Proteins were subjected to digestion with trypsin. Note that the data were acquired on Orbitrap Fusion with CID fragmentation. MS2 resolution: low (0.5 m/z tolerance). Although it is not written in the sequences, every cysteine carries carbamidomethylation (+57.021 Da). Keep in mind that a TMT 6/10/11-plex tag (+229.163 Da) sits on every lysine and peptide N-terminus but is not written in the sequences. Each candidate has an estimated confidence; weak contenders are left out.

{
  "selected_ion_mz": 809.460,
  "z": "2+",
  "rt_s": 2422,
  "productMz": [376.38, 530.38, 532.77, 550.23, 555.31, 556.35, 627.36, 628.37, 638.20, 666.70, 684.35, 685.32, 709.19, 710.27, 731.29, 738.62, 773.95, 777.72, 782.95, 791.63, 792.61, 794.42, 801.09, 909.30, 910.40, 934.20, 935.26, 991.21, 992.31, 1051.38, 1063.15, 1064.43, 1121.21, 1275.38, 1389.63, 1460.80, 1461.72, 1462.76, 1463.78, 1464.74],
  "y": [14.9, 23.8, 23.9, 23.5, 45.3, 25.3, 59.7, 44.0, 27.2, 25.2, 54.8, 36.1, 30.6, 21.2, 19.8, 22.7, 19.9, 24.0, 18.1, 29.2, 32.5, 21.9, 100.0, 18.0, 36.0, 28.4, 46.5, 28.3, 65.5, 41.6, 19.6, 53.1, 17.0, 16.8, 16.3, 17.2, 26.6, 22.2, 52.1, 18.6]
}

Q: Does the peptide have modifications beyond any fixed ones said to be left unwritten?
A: None to report.

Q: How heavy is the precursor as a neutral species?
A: By the relation M = (m/z − 1.00728) × 2, M is 1616.905 Da.

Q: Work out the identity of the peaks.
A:
376.38 → y1 +K
530.38 → y3 +PG
627.36 → y4 +P
684.35 → y5 +G
909.30 → y7 +PQ
532.77 → y9^2 +PG
638.20 → y12^2 +PGG
555.31 → b5
709.19 → b7 +PG
934.20 → b9 +PQ
991.21 → b10 +G
794.42 → y6-18

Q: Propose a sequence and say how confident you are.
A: GGPGGPGPQGPPGK
P(correct): 99%

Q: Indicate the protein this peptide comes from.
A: Collagen alpha-1(III) chain (COL3A1, P02461), residues 597 to 610.

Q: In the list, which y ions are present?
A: y1, y3, y4, y5, y7, y9 and y12.

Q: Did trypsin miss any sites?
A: Zero missed sites.